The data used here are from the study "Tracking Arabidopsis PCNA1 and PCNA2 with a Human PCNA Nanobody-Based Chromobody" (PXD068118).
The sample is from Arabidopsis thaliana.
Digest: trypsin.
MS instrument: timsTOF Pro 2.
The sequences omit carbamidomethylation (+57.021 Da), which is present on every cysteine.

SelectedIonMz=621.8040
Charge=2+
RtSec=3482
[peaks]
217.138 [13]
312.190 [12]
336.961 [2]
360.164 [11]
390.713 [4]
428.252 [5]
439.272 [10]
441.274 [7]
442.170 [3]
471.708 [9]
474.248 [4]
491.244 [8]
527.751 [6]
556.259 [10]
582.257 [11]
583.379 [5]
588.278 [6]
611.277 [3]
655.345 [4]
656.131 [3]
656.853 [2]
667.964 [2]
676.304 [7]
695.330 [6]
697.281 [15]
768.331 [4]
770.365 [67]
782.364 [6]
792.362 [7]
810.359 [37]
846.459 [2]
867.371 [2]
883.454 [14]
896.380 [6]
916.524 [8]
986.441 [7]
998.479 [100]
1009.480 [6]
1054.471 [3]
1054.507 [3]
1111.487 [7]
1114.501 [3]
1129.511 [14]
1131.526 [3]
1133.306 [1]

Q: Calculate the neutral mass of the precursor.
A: That works out to 1241.593 Da: (m/z − 1.00728) × 2.

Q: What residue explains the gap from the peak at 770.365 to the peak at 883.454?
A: The spacing of 113.089 matches leucine or isoleucine (L/I), whose residue mass is 113.084.

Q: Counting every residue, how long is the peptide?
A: Residues: 11.

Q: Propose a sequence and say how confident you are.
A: LMDIDSEHLGI (prob. 99%)

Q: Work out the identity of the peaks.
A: a2 = 217.138 | b3 = 360.164 | y4 = 439.272 | b9^2 = 527.751 | b10^2 = 556.259 | b5 = 588.278 | y6 = 655.345 | y7 = 770.365 | y8 = 883.454 | y9 = 998.479 | b9 = 1054.471 | b10 = 1111.487 | y10 = 1129.511